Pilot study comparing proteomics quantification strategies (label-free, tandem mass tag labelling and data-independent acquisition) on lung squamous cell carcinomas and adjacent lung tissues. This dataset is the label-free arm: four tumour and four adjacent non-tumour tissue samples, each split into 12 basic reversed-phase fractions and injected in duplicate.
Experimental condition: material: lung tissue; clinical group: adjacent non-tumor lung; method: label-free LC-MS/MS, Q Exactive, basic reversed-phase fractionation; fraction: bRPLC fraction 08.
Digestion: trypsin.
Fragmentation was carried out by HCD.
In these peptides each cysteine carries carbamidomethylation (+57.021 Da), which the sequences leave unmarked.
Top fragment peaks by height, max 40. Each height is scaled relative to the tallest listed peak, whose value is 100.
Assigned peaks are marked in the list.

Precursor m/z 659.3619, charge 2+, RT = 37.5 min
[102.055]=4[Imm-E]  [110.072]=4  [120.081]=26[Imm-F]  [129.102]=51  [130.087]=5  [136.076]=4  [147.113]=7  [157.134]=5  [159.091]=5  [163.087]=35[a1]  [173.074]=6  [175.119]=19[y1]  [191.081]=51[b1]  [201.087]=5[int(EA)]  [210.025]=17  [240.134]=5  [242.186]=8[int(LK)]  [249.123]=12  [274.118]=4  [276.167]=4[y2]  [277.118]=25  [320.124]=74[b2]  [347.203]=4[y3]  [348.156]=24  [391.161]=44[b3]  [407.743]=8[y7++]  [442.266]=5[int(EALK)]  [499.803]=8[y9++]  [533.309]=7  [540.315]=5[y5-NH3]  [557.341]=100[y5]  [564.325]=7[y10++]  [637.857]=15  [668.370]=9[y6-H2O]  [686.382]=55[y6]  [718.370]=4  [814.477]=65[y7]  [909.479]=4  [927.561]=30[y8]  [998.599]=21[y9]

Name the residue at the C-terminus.
R (arginine).

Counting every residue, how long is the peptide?
11 amino acid residues.

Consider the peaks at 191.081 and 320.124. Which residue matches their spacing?
The separation is 129.043, consistent with glutamate (E) at residue mass 129.043.

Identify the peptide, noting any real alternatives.
(+43.01)-FEALKEPLATR
Match probability: 0.99